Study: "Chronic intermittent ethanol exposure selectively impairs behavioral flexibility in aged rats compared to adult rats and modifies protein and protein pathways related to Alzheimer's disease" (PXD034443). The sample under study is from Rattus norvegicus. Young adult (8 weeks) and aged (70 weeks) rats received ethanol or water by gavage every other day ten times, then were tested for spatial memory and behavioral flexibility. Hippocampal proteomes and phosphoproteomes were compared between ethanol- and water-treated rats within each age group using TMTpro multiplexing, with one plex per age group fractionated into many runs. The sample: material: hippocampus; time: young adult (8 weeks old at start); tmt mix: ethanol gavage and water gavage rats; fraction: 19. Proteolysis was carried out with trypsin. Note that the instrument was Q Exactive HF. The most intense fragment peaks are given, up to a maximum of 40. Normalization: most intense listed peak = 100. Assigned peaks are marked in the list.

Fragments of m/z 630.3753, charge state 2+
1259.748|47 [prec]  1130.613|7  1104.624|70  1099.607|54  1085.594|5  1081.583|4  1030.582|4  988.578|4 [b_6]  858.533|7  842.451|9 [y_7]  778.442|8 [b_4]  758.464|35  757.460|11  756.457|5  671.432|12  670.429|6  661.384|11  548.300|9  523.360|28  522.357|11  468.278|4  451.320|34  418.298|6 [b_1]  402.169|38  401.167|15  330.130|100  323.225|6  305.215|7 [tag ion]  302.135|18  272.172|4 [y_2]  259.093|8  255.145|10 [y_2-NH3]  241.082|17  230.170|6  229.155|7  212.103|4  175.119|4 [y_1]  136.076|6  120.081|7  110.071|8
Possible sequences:
1. [TMTpro]-LWSSPLPR (90%)
Formula: C53[13C]7H95N13[15N]2O14
Monoisotopic mass: 1258.7358 Da
Error: +0.2 ppm
Bond coverage: 4 of 7
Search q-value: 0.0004
Source protein: CUB and Sushi multiple domains 2 (Csmd2, A0ABK0LJ80)
Position in protein: 1159-1166
Species: Rattus norvegicus
Precursor neutral mass: 1258.736 Da